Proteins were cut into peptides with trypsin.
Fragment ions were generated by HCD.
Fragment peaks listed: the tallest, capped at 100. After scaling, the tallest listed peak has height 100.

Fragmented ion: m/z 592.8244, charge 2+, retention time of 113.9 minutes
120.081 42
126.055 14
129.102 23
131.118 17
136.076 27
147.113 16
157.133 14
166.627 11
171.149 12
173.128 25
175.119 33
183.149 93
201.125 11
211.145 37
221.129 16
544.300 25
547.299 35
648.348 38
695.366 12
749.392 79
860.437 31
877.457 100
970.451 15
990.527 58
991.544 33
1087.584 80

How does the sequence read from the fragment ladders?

Since the precursor at m/z 592.8244 has charge 2+, its neutral mass is 1183.634 Da.

From the C-terminus, the y series, with water plus one proton (19.018) as its origin:
y1 175.119: +156.101 = R
y 547.299: +372.180 = residues not identified by this step
y 648.348: +101.049 = T
y 749.392: +101.044 = T
y 877.457: +128.065 = Q
y 990.527: +113.070 = L/I
y 1087.584: +97.057 = P
From the end of the y ladder to the whole peptide (MH+): 97.06 = P

The steps fix PPLQTT(372.180 Da)R, where a mass stands for residues that they leave open. Mass does not tell L from I, so L stands for either.

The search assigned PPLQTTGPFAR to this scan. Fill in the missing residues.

372.180 = GPFA (calculated 372.180)
Its calculated mass is 1183.635 Da, and the precursor gives 1183.634.

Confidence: 99%
Interpreted peaks:
120.081,imm. F
175.119,y1
183.149,int PL-CO
211.145,int PL
544.300,y10 2+
547.299,y5
648.348,y6
695.366,b7
749.392,y7
860.437,y8-NH3
877.457,y8
990.527,y9
1087.584,y10